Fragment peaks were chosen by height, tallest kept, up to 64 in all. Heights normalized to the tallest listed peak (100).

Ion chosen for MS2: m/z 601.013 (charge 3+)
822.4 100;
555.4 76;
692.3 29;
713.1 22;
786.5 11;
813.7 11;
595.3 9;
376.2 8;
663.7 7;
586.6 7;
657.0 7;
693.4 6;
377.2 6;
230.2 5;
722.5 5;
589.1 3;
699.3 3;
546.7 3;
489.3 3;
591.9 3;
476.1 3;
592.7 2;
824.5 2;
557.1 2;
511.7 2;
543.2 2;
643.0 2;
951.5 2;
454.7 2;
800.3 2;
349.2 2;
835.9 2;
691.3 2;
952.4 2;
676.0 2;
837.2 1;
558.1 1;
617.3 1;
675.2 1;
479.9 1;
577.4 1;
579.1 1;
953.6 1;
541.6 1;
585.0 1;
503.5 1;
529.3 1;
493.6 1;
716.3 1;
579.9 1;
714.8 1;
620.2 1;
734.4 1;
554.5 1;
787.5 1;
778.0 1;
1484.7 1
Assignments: no assignments
Peptide call: unknown
Observed mass: 1800.017 Da

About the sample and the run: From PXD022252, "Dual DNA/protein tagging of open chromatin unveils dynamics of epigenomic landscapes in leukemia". Species: Homo sapiens. The study introduces iDAPT, a combined transposase/peroxidase method that tags DNA and proteins at accessible chromatin, and uses iDAPT-MS to identify proteins bound to open chromatin. It was applied to human leukemia cell lines, including granulocytic differentiation of acute promyelocytic leukemia cells. Conditions are multiplexed by TMT labelling within each run. Experimental condition: material: nuclear lysate; extract: streptavidin enrichment of biotin-tagged chromatin proteins. Peptides were generated by digestion with trypsin. Instrument: LTQ Orbitrap (fragmentation by CID). Expect fragment mass errors of up to 0.5 m/z.